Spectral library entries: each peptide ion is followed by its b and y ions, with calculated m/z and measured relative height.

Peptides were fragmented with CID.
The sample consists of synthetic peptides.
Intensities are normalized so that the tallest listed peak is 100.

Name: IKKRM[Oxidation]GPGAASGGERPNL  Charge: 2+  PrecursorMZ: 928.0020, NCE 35
343.198 2 y3
486.249 2 y10++
499.299 39 y4
526.382 11 b4
557.313 3 b11++
563.286 1 y12++
614.335 1 b13++
628.341 1 y5
665.314 1 y14++
673.418 3 b5
685.363 3 y6
730.439 4 b6
742.384 13 y7
743.365 3 y15++
756.907 23 b15++
807.412 7 y16++
827.492 1 b7
829.416 3 y8
862.455 35 b17++
871.460 100 y17++
900.453 8 y9
955.551 1 b9
971.490 1 y10
1026.588 3 b10
1028.512 2 y11
1113.620 3 b11
1125.565 10 y12
1182.586 16 y13
1329.622 11 y14
1356.705 21 b14

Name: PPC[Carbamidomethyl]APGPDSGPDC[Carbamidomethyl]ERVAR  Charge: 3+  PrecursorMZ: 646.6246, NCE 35
195.113 1 b2
246.156 1 y2
251.166 4 y4++
315.688 1 y5++
345.224 2 y3
355.143 7 b3
395.703 29 y6++
426.181 12 b4
501.326 3 y4
501.743 3 y8++
523.233 1 b5
530.254 3 y9++
573.770 82 y10++
580.255 3 b6
630.368 1 y5
631.283 2 y11++
677.308 1 b7
679.810 5 y12++
708.320 10 y13++
756.847 100 y14++
790.399 5 y6
792.334 67 b8
792.365 67 y15++
797.325 2 b15++
846.859 1 b16++
879.367 1 b9
882.377 8 b17++
905.426 1 y7
920.907 21 y17++
936.388 1 b10
1002.479 1 y8
1033.441 1 b11
1059.500 1 y9
1146.532 2 y10
1148.468 6 b12
1261.559 1 y11
1308.498 1 b13
1437.541 1 b14
1512.686 1 y14

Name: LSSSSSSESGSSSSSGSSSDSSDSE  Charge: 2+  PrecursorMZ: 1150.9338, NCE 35
375.187 2 b4
437.151 9 y4
462.219 10 b5
524.183 26 y5
549.251 5 b6
636.284 4 b7
639.210 13 y6
726.242 24 y7
765.326 59 b8
813.274 31 y8
852.358 15 b9
900.307 15 y9
909.380 33 b10
957.328 100 y10
996.412 49 b11
1044.360 99 y11
1083.444 60 b12
1131.392 89 y12
1170.476 21 b13
1218.424 63 y13
1257.508 38 b14
1305.456 55 y14
1344.540 68 b15
1392.488 45 y15
1401.561 14 b16
1449.510 63 y16
1488.593 30 b17
1536.542 82 y17
1575.625 18 b18
1662.657 18 b19
1665.584 21 y18
1752.616 21 y19
1864.716 11 b21
1951.748 16 b22

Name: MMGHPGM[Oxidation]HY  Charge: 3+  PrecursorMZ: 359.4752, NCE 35
182.081 5 y1
229.088 1 b4++
233.591 1 y3++
262.102 1 y4++
263.088 5 b2
306.125 1 b6++
310.628 14 y5++
319.140 1 y2
320.110 1 b3
379.158 3 y6++
379.643 3 b7++
407.669 28 y7++
448.172 10 b8++
457.169 8 b4
466.175 1 y3
473.189 100 y8++
523.197 1 y4
554.221 1 b5
611.243 1 b6
620.250 5 y5
757.309 1 y6
758.278 1 b7
814.330 1 y7

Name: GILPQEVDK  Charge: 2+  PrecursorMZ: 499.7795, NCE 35
147.113 1 y1
171.113 8 b2
262.140 1 y2
284.197 27 b3
358.185 16 y6++
361.208 1 y3
381.250 1 b4
414.727 51 y7++
509.308 1 b5
618.309 1 y5
638.351 1 b6
715.362 100 y6
737.419 2 b7
828.446 21 y7
852.446 2 b8

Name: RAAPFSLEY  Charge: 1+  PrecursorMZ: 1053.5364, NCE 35
299.183 1 b3
311.124 1 y2
396.235 1 b4
424.208 1 y3
511.240 2 y4
543.304 4 b5
630.336 5 b6
658.308 3 y5
743.420 10 b7
755.361 11 y6
826.398 7 y7
872.462 100 b8
897.435 1 y8

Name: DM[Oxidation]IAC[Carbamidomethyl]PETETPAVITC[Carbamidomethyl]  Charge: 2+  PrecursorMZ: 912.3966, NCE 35
263.070 1 b2
280.096 5 y2
376.154 4 b3
393.180 13 y3
447.191 7 b4
492.249 2 y4
563.286 4 y5
607.221 17 b5
660.339 27 y6
704.274 6 b6
761.386 44 y7
833.317 33 b7
890.429 100 y8
934.365 16 b8
991.477 19 y9
1063.407 40 b9
1120.519 5 y10
1164.455 38 b10
1217.572 26 y11
1261.508 7 b11
1332.545 5 b12
1377.603 10 y12
1431.613 20 b13
1448.640 3 y13
1544.697 16 b14
1561.724 1 y14
1645.745 4 b15
1708.759 1 y15

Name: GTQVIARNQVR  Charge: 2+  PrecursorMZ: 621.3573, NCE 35
175.119 5 y1
274.187 6 y2
287.135 19 b3
336.699 1 y5++
363.716 1 b7++
372.217 2 y6++
386.203 21 b4
402.246 7 y3
420.738 6 b8++
428.759 4 y7++
478.293 9 y8++
484.767 4 b9++
499.287 15 b5
516.289 29 y4
534.301 7 b10++
542.323 27 y9++
570.325 5 b6
592.847 2 y10++
672.390 2 y5
726.426 100 b7
743.427 10 y6
840.469 34 b8
856.511 6 y7
955.580 2 y8
968.527 21 b9
1067.596 64 b10
1083.638 1 y9

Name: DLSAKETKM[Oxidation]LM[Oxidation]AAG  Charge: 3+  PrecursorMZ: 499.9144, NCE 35
147.076 1 y2
218.114 2 y3
229.118 11 b2
258.145 1 b5++
316.150 1 b3
322.666 1 b6++
365.149 2 y4
373.190 1 b7++
377.185 1 y7++
387.187 2 b4
427.709 6 y8++
437.237 2 b8++
478.233 9 y5
510.755 1 b9++
515.282 1 b5
556.278 1 y10++
567.297 2 b10++
591.797 8 y11++
625.268 2 y6
635.312 100 y12++
640.815 15 b11++
644.325 6 b6
676.333 63 b12++
711.852 25 b13++
745.373 4 b7
753.363 1 y7
854.411 1 y8
873.468 1 b8
983.454 1 y9
1020.503 1 b9
1133.587 1 b10

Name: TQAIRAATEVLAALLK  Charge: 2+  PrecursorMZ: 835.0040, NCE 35
260.197 14 y2
301.151 6 b3
373.281 21 y3
407.233 9 b8++
414.235 5 b4
444.318 29 y4
471.754 21 b9++
479.303 2 y9++
515.355 23 y5
521.288 67 b10++
550.340 4 y11++
570.336 24 b5
577.830 100 b11++
613.349 78 b12++
628.390 20 y12++
628.439 20 y6
641.373 16 b6
648.867 100 b13++
705.409 40 b14++
712.410 34 b7
720.451 23 y14++
727.508 29 y7
784.480 21 y15++
856.550 9 y8
942.500 36 b9
957.598 15 y9
1028.635 15 y10
1041.569 39 b10
1099.672 13 y11
1154.653 42 b11
1225.690 40 b12
1255.773 3 y12
1296.727 68 b13
1368.857 1 y13
1409.811 81 b14
1439.894 3 y14
1522.895 38 b15

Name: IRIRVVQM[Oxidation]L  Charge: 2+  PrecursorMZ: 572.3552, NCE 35
270.192 5 b2
279.137 4 y2
319.727 1 b5++
369.261 2 b6++
381.221 1 y6++
383.277 1 b3
407.196 3 y3
433.290 7 b7++
506.808 16 b8++
515.813 100 y8++
605.333 1 y5
638.446 1 b5
737.514 2 b6
761.434 2 y6
865.573 1 b7
874.518 8 y7
1030.619 1 y8

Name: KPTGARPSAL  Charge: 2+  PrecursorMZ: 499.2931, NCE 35
226.155 37 b2
336.195 1 y7++
354.711 1 b7++
384.224 7 b4
387.224 9 y4
398.227 10 b8++
433.746 51 b9++
435.246 100 y9++
455.261 28 b5
543.325 6 y5
611.362 9 b6
671.383 41 y7
708.415 5 b7
772.431 55 y8
869.484 73 y9

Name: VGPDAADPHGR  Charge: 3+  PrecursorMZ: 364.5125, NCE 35
157.097 3 b2
175.119 1 y1
185.103 3 y3++
232.140 2 y2
233.630 100 y4++
254.150 1 b3
291.143 1 y5++
326.662 2 y6++
369.177 2 b4
369.199 2 y3
419.694 2 y8++
430.698 1 b9++
440.214 1 b5
459.209 1 b10++
466.252 3 y4
468.220 16 y9++
496.731 15 y10++
511.251 1 b6
581.279 1 y5
626.278 23 b7
652.316 1 y6
723.331 1 b8
723.353 1 y7
838.380 1 y8

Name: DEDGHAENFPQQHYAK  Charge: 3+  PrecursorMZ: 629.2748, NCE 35
218.150 3 y2
245.077 10 b2
313.114 1 b6++
323.669 2 y5++
360.104 6 b3
377.636 3 b7++
381.213 16 y3
417.125 3 b4
434.657 8 b8++
436.225 100 y7++
508.191 18 b9++
509.759 31 y8++
518.272 16 y4
554.184 17 b5
566.780 23 y9++
620.747 39 b11++
625.221 1 b6
646.331 11 y5
666.820 24 y11++
684.776 6 b12++
735.350 21 y12++
753.306 16 b13++
754.264 12 b7
774.389 27 y6
821.374 72 y14++
834.837 21 b14++
868.307 47 b8
870.356 40 b15++
871.442 99 y7
885.895 16 y15++
1015.375 54 b9
1018.510 4 y8
1112.428 1 b10
1132.553 1 y9
1240.487 1 b11
1261.596 3 y10
1368.545 2 b12